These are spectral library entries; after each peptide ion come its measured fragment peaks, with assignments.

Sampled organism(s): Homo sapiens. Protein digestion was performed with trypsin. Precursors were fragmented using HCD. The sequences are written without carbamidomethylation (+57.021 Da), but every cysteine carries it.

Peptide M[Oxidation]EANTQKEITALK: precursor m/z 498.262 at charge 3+
111.044 = 192
129.054 = 238
129.103 = 999 [y_1-18]
130.087 = 403 [y_1-17]
136.075 = 254
147.113 = 719 [y_1]
185.056 = 85
185.092 = 185
185.165 = 491
207.113 = 191
213.088 = 81 [b_2-64]
213.160 = 102
239.067 = 78
240.134 = 75
249.091 = 322 [a_2]
259.074 = 233 [b_2-18]
260.197 = 292 [y_2]
272.172 = 89
277.085 = 238 [b_2]
297.243 = 75
331.234 = 189 [y_3]
348.120 = 75 [b_3]
391.191 = 88
432.282 = 666 [y_4]
443.802 = 188
461.813 = 487
462.164 = 84 [b_4]
476.927 = 75 [precursor-64^3]
477.261 = 99 [precursor-64^3 13C]
479.824 = 946
545.366 = 582 [y_5]
583.269 = 79
608.848 = 173 [y_11^2]
609.350 = 180 [y_11^2 13C]
627.273 = 80 [b_6-64]
674.406 = 575 [y_6]
759.373 = 221
781.377 = 435
802.507 = 285 [y_7]
830.397 = 81
Posterior probability: 0.99

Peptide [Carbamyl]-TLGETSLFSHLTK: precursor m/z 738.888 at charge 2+
102.055 = 156 [E immonium]
110.072 = 519 [H immonium]
117.066 = 101 [a_1]
120.081 = 182 [F immonium]
129.103 = 214 [y_1-18]
130.087 = 165 [y_1-17]
143.118 = 114 [int(LG-28)]
145.061 = 341 [b_1]
147.113 = 260 [y_1]
171.113 = 153 [int(LG)]
187.071 = 271 [int(GE)]
187.144 = 999 [int(LT-28)]
215.139 = 312 [int(LT)]
223.156 = 109 [int(HL-28)]
225.098 = 174 [int(SH)]
240.135 = 843 [b_2-18]
248.161 = 275 [y_2]
251.150 = 236 [int(HL)]
258.145 = 147 [b_2]
270.109 = 108 [int(GET-18)]
272.161 = 264
288.120 = 157 [int(GET)]
300.156 = 237 [int(LGE)]
315.167 = 431 [b_3]
338.183 = 154 [int(SHL)]
361.245 = 216 [y_3]
372.167 = 135 [int(FSH)]
394.155 = 336
401.203 = 100 [int(LGET)]
485.252 = 115 [int(LFSH)]
498.304 = 312 [y_4]
507.240 = 99
585.336 = 394 [y_5]
732.405 = 420 [y_6]
786.417 = 169
845.492 = 164 [y_7]
932.523 = 309 [y_8]
972.481 = 108
1033.568 = 303 [y_9]
1219.629 = 184 [y_11]
Posterior probability: 0.99